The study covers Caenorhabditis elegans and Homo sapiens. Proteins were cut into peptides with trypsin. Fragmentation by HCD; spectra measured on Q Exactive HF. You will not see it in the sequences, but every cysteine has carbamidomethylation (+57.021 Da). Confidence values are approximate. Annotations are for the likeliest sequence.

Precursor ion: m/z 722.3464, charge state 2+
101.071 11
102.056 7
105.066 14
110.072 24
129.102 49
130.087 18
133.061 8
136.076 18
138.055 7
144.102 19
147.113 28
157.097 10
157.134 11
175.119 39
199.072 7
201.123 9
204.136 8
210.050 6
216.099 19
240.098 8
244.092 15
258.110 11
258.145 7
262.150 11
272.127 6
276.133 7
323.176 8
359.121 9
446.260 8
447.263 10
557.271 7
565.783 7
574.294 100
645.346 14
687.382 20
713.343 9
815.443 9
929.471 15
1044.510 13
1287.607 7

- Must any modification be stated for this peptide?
  No, none to report.

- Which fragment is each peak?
  101.071	imm(Q)
129.102	a2
157.097	b2
175.119	y1
216.099	internal NT
244.092	internal DQ
262.150	y2
272.127	b3
359.121	internal DQD
557.271	y5-NH3
574.294	y5
687.382	y6
713.343	precursor-H2O++
815.443	y7
929.471	y8
1044.510	y9
1287.607	y11

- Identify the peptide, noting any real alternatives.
  GVDQDNQLPNTSR
Reliability: 0.99
Runners-up: nothing close

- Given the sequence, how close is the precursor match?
  Theoretical m/z = 722.3448, thus error = +2.3 ppm.

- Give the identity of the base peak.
  The peak at m/z 574.294 is the ion y5, which here means the last 5 residues (PNTSR), charge 1+.

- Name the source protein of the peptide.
  Transmembrane protein (CELE_Y2H9A.4, H8ESD3, Caenorhabditis elegans), residues 313 to 325.

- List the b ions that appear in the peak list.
  b2 and b3.